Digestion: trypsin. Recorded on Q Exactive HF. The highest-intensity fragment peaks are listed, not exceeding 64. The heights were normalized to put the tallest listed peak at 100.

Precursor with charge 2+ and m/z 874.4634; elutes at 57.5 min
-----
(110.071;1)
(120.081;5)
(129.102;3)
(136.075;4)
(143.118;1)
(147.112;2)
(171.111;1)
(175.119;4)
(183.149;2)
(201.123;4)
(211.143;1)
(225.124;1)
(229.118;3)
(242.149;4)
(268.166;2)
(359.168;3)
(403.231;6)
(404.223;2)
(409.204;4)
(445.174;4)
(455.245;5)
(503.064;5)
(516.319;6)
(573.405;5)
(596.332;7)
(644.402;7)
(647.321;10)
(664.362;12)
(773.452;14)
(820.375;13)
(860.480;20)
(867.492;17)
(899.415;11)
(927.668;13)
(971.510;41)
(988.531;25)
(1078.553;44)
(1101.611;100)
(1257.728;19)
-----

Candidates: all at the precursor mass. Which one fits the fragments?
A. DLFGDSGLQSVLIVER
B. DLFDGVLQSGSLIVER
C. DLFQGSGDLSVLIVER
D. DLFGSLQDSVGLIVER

Answer: B, DLFDGVLQSGSLIVER.

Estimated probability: 0.99
Fragment matches:
m/z 175.119: y1
m/z 403.231: y3
m/z 516.319: y4
m/z 773.452: y7
m/z 860.480: y8
m/z 988.531: y9
m/z 1101.611: y10
m/z 1257.728: y12
m/z 229.118: b2
m/z 971.510: y9-NH3
m/z 201.123: a2
m/z 242.149: internal-LQ
m/z 120.081: imm F